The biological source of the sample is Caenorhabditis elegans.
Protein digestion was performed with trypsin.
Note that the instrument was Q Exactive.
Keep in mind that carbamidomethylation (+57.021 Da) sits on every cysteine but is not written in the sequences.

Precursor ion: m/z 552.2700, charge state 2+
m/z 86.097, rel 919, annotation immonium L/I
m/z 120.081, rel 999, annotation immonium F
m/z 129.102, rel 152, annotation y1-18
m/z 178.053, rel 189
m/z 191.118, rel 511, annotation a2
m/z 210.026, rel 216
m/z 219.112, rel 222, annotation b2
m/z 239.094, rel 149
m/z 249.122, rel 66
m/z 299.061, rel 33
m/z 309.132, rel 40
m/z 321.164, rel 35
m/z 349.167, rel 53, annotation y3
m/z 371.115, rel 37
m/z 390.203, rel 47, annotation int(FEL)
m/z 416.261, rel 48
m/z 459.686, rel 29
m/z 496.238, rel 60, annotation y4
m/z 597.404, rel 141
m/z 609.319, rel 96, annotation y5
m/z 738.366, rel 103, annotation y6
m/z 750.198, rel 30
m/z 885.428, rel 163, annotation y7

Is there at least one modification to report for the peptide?
Nope.

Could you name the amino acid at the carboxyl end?
Lysine, i.e. K.

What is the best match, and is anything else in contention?
AFFELFSDK, probability 90%

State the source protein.
HECT-type E3 ubiquitin transferase (eel-1, U4PBY0), residues 1268 to 1276.

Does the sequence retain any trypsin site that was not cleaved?
No missed sites.

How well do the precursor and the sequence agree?
That is an error of -7.3 ppm, since the calculated m/z is 552.2740.